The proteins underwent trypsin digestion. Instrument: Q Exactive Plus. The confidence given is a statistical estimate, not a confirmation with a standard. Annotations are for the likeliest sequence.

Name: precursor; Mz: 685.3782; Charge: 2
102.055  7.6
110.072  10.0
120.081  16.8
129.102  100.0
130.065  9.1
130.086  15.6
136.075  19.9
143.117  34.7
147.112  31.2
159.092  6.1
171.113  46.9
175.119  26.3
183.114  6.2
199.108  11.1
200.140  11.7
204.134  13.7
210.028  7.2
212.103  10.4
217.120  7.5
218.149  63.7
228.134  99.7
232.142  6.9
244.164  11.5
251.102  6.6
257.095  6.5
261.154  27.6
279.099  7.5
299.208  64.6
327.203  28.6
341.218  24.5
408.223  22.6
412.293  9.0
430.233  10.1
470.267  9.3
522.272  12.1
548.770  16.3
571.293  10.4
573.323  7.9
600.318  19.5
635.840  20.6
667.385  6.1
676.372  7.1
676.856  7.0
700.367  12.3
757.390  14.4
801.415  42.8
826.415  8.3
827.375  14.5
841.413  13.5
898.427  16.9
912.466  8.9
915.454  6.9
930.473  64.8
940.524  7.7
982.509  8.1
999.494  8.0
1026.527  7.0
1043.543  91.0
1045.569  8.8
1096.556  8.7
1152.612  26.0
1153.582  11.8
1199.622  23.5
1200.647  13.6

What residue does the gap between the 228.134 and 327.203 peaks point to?
Taking the difference yields 99.069, in agreement with valine (V), residue mass 99.068.

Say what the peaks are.
147.112 y1; 218.149 y2; 430.233 y4; 700.367 y6; 801.415 y7; 930.473 y8; 1043.543 y9; 522.272 y9++; 1199.622 y11; 600.318 y11++; 635.840 y12++; 171.113 b2; 228.134 b3; 327.203 b4; 940.524 b9; 1152.612 b11; 129.102 y1-H2O; 130.086 y1-NH3; 912.466 y8-H2O; 1026.527 y9-NH3; 143.117 a2; 200.140 a3; 299.208 a4; 676.372 prec-H2O++; 676.856 prec-NH3++; 341.218 int AGVL; 102.055 immonium E

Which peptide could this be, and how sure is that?
  VAGVLETNRPDAK - confident

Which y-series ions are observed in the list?
y1, y2, y4, y6, y7, y8, y9, y11 and y12.

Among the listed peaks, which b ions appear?
b2, b3, b4, b9 and b11.

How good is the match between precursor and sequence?
The error is +4.2 ppm relative to the theoretical m/z of 685.3753.